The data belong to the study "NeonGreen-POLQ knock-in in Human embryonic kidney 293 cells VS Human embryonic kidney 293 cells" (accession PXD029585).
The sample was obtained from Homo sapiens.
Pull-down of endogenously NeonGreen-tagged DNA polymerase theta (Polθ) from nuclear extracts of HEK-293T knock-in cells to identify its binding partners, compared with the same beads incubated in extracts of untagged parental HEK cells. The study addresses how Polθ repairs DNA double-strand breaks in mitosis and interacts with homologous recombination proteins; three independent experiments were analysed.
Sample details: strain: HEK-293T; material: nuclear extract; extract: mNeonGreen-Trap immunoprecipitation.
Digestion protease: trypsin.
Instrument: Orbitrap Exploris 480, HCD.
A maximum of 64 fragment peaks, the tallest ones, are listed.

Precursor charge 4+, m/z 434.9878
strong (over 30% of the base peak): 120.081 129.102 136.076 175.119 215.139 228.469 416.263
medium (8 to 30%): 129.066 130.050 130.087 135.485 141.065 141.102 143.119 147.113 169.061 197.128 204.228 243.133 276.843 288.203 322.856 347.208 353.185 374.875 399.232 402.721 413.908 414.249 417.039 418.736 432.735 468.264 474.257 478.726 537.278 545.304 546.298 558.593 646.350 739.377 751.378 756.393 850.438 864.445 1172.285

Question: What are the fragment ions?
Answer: {"y1": 175.119, "a2": 215.139, "b2": 243.133, "y2": 288.203, "y3-NH3": 399.232, "y3": 416.263, "b8^2": 432.735, "y4": 545.304, "b10^2": 546.298, "y5": 646.350, "y13-NH3^2": 739.377, "b7": 751.378, "y6-H2O": 756.393, "b8": 864.445}

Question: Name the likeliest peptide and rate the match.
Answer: LEGHKEGIVQTEQIR (very high)

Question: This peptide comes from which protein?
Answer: Parafibromin (CDC73, Q6P1J9), residues 157 to 171.

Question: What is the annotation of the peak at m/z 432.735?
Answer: The peak at m/z 432.735 is the ion b8^2, which here means the first 8 residues (LEGHKEGI), charge 2+.

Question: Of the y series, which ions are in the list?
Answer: y1, y2, y3, y4 and y5.